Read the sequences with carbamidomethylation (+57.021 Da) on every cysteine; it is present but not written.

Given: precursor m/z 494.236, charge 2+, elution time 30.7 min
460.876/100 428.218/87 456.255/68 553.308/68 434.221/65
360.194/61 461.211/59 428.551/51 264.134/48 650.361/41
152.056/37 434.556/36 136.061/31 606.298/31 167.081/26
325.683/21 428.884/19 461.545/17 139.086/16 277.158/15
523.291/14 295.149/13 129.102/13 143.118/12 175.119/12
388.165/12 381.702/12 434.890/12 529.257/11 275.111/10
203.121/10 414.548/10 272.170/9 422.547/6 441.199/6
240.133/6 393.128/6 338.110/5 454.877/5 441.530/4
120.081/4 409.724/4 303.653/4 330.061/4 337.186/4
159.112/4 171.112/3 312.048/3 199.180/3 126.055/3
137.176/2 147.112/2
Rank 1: AVS[Phospho]PPPSPR - 0.99
Mods: phosphorylation on S3 | Backbone bonds with an ion: 6 of 8 | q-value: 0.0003 | Order not fixed by the main ion series: A1-V2, P6-S7
Identified fragments: {"175.119": "y1", "272.170": "y2", "456.255": "y4", "553.308": "y5", "277.158": "y5++", "650.361": "y6", "325.683": "y6++", "171.112": "b2", "338.110": "b3", "360.194": "y7-H3PO4++", "409.724": "y8-H3PO4++", "240.133": "b3-H3PO4", "337.186": "b4-H3PO4", "143.118": "a2"}

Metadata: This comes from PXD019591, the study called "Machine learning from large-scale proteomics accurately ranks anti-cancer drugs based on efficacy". The biological material was derived from Homo sapiens. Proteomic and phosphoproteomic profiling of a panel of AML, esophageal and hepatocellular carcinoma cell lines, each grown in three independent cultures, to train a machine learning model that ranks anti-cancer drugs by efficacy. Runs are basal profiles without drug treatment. For digestion, trypsin was used. These spectra were measured on Q Exactive Plus.